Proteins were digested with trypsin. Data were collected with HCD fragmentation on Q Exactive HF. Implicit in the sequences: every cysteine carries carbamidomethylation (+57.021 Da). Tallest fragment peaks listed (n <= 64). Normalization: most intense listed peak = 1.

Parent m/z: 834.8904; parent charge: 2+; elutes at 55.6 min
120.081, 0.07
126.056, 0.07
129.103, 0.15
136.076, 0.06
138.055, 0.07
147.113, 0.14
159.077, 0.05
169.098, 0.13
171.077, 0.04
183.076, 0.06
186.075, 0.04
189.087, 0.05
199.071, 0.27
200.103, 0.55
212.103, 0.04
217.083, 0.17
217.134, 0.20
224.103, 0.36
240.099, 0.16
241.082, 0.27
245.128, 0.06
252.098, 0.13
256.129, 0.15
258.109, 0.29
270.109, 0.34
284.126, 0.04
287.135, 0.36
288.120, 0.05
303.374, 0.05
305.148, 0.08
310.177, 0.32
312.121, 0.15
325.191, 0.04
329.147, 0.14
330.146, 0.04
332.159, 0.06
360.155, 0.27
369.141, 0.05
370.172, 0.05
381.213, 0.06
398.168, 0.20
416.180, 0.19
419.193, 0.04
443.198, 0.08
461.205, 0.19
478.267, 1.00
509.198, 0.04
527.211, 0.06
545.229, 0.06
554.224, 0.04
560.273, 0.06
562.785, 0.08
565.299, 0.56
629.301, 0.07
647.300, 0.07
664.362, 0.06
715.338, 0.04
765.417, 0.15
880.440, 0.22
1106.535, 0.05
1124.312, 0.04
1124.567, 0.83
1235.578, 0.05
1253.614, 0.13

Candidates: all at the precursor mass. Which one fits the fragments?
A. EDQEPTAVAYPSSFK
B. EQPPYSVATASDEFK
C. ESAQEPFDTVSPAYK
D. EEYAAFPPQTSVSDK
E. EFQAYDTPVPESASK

Option C, ESAQEPFDTVSPAYK. Count of matched b and y ions: 3 for A, 2 for B, 14 for C, 1 for D and 1 for E.

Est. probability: 99%
Ions assigned:
120.081 → Imm-F
129.103 → y(1)-H2O
136.076 → Imm-Y
147.113 → y(1)
159.077 → int SA
169.098 → int PA
189.087 → a(2)
199.071 → b(2)-H2O
200.103 → int AQ
217.083 → b(2)
217.134 → int PF-CO
240.099 → int QE-H2O
245.128 → int PF
256.129 → int SPA
258.109 → int QE
270.109 → b(3)-H2O
287.135 → int SAQ
288.120 → b(3)
310.177 → y(2)
329.147 → int AQE
332.159 → int PAY
360.155 → int PFD
381.213 → y(3)
398.168 → b(4)-H2O
416.180 → b(4)
419.193 → int SPAY
461.205 → int PFDT
478.267 → y(4)
527.211 → b(5)-H2O
560.273 → int PFDTV
562.785 → y(10) 2+
565.299 → y(5)
664.362 → y(6)
765.417 → y(7)
880.440 → y(8)
1124.567 → y(10)
1253.614 → y(11)